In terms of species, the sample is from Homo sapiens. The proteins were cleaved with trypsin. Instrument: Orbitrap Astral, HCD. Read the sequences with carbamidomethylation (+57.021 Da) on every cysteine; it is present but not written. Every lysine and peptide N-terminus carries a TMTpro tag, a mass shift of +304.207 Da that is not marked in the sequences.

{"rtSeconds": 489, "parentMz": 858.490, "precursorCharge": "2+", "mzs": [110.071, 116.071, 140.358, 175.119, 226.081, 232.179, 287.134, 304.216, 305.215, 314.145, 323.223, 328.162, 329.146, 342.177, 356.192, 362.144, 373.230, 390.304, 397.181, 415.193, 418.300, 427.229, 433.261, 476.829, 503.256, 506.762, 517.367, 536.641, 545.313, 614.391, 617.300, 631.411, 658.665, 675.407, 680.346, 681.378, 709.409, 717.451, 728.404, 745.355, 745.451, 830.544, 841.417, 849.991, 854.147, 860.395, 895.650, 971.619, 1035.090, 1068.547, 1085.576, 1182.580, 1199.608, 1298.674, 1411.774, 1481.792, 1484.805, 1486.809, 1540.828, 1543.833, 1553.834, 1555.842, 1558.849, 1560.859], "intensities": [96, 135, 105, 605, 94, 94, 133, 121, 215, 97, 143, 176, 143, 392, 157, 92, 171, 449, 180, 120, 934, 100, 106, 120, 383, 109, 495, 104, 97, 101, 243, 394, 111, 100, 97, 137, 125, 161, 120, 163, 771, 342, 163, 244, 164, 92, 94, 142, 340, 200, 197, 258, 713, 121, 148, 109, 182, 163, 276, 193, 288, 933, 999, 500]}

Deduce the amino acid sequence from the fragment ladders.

From precursor m/z 858.490 and charge 2+, the neutral mass comes to 1714.965 Da.

y series read C-terminus first; origin at water plus a proton (19.018):
y1 175.119: +156.101 = R
y? 503.256: +328.137 = a gap that this step does not resolve
y? 617.300: +114.044 = N
y? 745.355: +128.055 = Q
y? 1085.576: +340.221 = a gap that this step does not resolve
y? 1199.608: +114.032 = N
y? 1298.674: +99.066 = V
Spacing between the final y ion and MH+: 417.30 = L/I with the terminal +304.21

b ions read from the N-terminal end; the starting point is a proton (1.007):
b1 418.300: +417.293 = L/I with the terminal +304.21
b2 517.367: +99.067 = V
b3 631.411: +114.044 = N
b4 745.451: +114.040 = N
b6 971.619: +226.168 = a gap consistent with L/I + L/I

These steps get as far as LVNN[gap 226.168]QN[gap 328.137]R, leaving the gaps open. Leu and Ile weigh the same, so both are written L.

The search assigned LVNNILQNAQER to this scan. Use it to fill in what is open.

Gap 226.168 -> IL (226.168)
Gap 328.137 -> AQE (328.138)
Calculated mass 1714.965 Da; observed 1714.965 Da.

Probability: 99%
Fragment annotation: 175.119 = y1, 287.134 = y2-17, 305.215 = cleaved tag, 314.145 = internal QNA, 328.162 = internal VNN, 329.146 = internal AQE, 342.177 = internal NNI, 356.192 = internal LQN, 390.304 = a1, 415.193 = y3-17, 418.300 = b1, 427.229 = internal LQNA, 503.256 = y4, 517.367 = b2, 617.300 = y5, 631.411 = b3, 745.355 = y6, 745.451 = b4, 841.417 = y7-17, 971.619 = b6, 1068.547 = y9-17, 1085.576 = y9, 1182.580 = y10-17, 1199.608 = y10, 1298.674 = y11